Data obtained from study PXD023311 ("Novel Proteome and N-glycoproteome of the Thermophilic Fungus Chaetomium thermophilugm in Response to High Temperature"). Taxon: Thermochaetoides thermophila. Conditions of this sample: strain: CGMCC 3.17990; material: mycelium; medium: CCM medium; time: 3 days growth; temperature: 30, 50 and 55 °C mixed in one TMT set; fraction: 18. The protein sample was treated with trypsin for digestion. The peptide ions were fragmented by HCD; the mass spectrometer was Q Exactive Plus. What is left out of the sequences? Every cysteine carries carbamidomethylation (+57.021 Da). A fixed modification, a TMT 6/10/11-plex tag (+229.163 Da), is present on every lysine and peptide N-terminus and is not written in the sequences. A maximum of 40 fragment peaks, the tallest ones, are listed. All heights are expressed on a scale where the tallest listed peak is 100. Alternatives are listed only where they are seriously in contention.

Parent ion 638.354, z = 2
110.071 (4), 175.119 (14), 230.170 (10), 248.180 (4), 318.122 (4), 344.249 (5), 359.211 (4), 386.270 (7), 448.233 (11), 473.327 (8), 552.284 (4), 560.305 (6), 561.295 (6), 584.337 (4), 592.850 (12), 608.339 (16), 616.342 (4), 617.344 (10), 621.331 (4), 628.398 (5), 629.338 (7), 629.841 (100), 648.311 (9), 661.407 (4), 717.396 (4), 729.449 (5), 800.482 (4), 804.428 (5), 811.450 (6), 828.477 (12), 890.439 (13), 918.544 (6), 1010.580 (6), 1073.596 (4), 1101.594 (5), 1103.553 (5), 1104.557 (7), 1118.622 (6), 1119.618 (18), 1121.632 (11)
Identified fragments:
175.119	y1 +R
448.233	y3 +LC
648.311	y5 +AE
890.439	y7 +LE
386.270	b1 +R
628.398	b3 +LE
828.477	b5 +AE
1101.594	b7 +LC
318.122	y2-NH3
811.450	b5-NH3
800.482	a5
1073.596	a7
629.841	p-NH3(2+)
230.170	intact tag
Likeliest peptide: RLEAELCR
Assignment confidence: good
Formula: C50[13C]4H95N16[15N]O16S | Intensity explained: 54% | Protein: LysM domain-containing protein (CTHT_0025200, G0S5W8) | Protein positions: 294-301 | Protein's organism: Chaetomium thermophilum
Another precursor seems to contribute: ESGLTSPK, charge 2, m/z 638.88; its peaks: y2 473.327, y4 661.407, b5 717.396, b6 804.428, y7 918.544